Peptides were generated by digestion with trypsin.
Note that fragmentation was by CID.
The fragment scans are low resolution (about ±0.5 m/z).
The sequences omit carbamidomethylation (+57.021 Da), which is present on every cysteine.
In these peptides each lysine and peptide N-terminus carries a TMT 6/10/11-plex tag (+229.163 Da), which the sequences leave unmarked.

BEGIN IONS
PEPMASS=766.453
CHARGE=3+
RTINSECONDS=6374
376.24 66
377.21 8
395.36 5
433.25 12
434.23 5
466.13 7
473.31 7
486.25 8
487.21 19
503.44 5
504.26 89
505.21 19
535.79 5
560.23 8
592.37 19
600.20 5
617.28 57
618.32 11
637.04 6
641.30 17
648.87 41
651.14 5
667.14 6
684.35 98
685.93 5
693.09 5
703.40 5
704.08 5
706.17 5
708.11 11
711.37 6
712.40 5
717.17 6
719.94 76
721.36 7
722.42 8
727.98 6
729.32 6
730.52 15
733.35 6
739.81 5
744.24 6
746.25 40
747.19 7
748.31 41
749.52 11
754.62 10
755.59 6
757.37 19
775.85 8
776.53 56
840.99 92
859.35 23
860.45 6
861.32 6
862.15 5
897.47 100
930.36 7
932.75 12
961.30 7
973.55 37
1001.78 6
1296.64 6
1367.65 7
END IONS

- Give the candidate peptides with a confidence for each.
    AWMNQLPLLAAIEIQK (confidence 0.99)

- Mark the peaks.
  y1 = 376.24 | y1 isotope = 377.21 | y2-H2O = 486.25 | y2 = 504.26 | y2 isotope = 505.21 | b8++ = 592.37 | y3 = 617.28 | b9++ = 648.87 | b10++ = 684.35 | b11++ or y11++ = 719.94 | y4-NH3 = 729.32 | y4 = 746.25 | y4 isotope = 747.19 | b12++ = 776.53 | b13++ or y13++ = 840.99 | y5 = 859.35 | b14++ = 897.47 | y6 = 930.36 | b6 = 973.55 | b9 = 1296.64 | b10 = 1367.65